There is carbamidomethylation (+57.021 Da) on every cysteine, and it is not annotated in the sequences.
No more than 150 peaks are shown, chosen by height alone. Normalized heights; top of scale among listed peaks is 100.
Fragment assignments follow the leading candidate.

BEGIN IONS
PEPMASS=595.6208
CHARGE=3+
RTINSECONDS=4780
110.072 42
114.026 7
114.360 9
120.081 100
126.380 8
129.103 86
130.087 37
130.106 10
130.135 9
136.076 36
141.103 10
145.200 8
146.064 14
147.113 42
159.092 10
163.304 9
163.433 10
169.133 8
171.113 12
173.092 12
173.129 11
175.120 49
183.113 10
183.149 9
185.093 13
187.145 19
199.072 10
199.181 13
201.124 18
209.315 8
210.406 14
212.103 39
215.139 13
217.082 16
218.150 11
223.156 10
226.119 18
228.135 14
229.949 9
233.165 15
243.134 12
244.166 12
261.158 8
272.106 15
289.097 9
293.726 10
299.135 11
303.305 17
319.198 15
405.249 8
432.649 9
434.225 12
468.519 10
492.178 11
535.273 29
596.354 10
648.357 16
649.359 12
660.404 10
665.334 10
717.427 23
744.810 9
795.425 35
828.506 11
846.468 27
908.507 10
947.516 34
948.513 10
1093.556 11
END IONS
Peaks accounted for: 147.113 y1 +K, 218.150 y2 +A, 319.198 y3 +T, 434.225 y4 +D, 535.273 y5 +T, 648.357 y6 +L, 795.425 y7 +F, 908.507 y8 +I, 492.178 b5, 129.103 y1-H2O, 130.087 y1-NH3, 201.124 y2-NH3, 272.106 b3-H2O, 299.135 PNS internal, 120.081 imm. F, 130.106 y1-H2O M+1, 649.359 y6 M+1
Peptide call: MSASDPNSSIFLTDTAK
Probability correct: 99%
Mods: none
Theoretical neutral mass: 1783.8298 Da
Explained intensity: 39%
Cleavages seen: 9 of 16
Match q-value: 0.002
From protein: Tryptophan--tRNA ligase, cytoplasmic (Wars1, P32921)
Residues: 354-370
Protein's organism: Mus musculus
Residues whose order the peaks leave open: M1-D5, P6-S9

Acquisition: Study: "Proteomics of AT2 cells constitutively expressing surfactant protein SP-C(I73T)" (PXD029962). The sample analysed here came from Mus musculus. Protein digestion was performed with trypsin. Tandem mass spectra were obtained on Q Exactive HF by means of HCD fragmentation.